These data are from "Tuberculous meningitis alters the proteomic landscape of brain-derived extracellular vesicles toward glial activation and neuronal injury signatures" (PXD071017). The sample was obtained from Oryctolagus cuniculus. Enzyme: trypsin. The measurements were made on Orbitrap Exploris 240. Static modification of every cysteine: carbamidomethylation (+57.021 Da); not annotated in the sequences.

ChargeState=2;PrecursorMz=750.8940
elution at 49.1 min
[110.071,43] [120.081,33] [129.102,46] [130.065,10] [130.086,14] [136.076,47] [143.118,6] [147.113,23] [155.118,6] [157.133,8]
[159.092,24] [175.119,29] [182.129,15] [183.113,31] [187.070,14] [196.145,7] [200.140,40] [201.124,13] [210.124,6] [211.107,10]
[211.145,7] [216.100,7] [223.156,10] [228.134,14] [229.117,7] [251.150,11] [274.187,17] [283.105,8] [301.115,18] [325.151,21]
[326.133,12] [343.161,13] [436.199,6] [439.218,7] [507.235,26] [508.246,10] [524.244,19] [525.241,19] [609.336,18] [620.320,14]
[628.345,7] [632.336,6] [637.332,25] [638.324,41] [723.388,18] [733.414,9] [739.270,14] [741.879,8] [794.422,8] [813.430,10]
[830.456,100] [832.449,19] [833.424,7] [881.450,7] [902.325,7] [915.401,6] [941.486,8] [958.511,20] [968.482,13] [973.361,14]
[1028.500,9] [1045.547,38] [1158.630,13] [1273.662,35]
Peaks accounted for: y(1) = 175.119; internal-LS-H2O = 183.113; a(2) = 200.140; internal-LS = 201.124; b(2)-H2O = 210.124; b(2)-NH3 = 211.107; internal-PL = 211.145; internal-SQ = 216.100; b(2) = 228.134; internal-DL = 229.117; b(3)-H2O = 325.151; b(3)-NH3 = 326.133; b(3) = 343.161; y(3) = 436.199; b(4)-NH3 = 439.218; y(4) = 507.235; y(5) = 620.320; y(11)++ = 637.332; y(7)-NH3 = 813.430; y(7) = 830.456; y(8)-NH3 = 941.486; y(8) = 958.511; y(9) = 1045.547; y(10) = 1158.630; y(11) = 1273.662
Rank 1: QVDLSQPLIATCR
Certainty: very high
Molecular formula: C63H109N19O21S; Calculated monoisotopic mass: 1499.7766 Da; Backbone bonds with an ion: 9 of 12; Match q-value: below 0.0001; From protein: Sulfurtransferase (TST, G1TIC9)